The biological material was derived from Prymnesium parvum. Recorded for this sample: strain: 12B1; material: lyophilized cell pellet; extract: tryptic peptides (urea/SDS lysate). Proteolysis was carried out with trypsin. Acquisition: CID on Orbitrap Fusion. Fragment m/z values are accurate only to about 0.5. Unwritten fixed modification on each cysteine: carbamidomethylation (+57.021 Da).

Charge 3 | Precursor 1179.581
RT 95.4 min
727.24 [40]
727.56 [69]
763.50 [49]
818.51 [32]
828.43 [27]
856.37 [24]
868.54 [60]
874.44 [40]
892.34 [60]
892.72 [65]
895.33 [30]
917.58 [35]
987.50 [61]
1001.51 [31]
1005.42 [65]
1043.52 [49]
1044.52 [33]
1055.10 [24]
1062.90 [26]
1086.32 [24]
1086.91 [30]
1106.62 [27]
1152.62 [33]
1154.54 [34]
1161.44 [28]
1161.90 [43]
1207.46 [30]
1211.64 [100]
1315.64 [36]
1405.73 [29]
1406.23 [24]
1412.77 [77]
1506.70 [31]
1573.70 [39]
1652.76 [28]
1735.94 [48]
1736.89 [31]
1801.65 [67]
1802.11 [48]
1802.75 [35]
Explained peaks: 727.56 -> y7, 828.43 -> y8 +T, 1043.52 -> y10 +SQ, 1211.64 -> y12 +PA, 1412.77 -> y14 +SN, 763.50 -> y15^2 +L, 1735.94 -> y17 +PI, 868.54 -> y17^2, 1573.70 -> y32^2, 1801.65 -> b18, 1062.90 -> b21^2 +PIL, 1106.62 -> b22^2 +S, 1405.73 -> b28^2, 892.34 -> y27^3 or b18-H2O^2, 1044.52 -> y10 isotope, 1736.89 -> y17 isotope
Plausible peptides:
1. NYNPVSTSAGM[Oxidation]GHLEAGVPILSNPASQTPALDVGR [90%]
PTMs: oxidation on M11; Molecular formula: C151H242N44O52S; Explained intensity: 48%; Protein: Uncharacterized protein (AB1Y20_022619, A0AB34JK58); Observed mass: 3535.721 Da; Residues the ladder does not order: N1-N3, P4-V18, P19-I20, P24-A25, S26-Q27, P29-R35